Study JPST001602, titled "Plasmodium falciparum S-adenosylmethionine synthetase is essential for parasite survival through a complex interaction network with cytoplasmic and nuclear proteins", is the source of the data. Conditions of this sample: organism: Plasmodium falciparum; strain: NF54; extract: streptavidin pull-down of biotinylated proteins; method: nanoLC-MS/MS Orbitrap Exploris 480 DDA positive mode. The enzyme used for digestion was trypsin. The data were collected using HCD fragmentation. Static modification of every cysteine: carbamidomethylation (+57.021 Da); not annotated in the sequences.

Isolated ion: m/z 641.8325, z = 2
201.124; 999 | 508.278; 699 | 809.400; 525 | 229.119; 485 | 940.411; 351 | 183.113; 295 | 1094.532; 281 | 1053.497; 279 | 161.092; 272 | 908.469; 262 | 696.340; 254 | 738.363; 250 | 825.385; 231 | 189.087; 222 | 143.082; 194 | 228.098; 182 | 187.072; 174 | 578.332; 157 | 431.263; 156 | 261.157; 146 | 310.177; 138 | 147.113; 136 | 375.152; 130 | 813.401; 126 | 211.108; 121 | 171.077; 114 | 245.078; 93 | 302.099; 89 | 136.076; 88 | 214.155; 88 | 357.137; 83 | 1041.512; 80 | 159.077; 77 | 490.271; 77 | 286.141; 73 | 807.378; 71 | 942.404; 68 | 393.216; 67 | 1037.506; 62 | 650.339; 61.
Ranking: {"QIDIYTTSVDK": 0.90}
PTMs: none; Formula: C56H91N13O21; Theoretical neutral mass: 1281.6452 Da; Error: +4.1 ppm; Measured neutral mass: 1281.650 Da
Fragment ions: 147.113 -> y1, 650.339 -> y6, 813.401 -> y7, 1041.512 -> y9, 908.469 -> y8-H2O, 214.155 -> a2, 136.076 -> Imm-Y
Probably co-isolated: STGEVACFGLNK (2+), giving 189.087 -> b2, 261.157 -> y2, 375.152 -> b4, 431.263 -> y4, 578.332 -> y5, 738.363 -> y6, 809.400 -> y7, 1037.506 -> y9, 1094.532 -> y10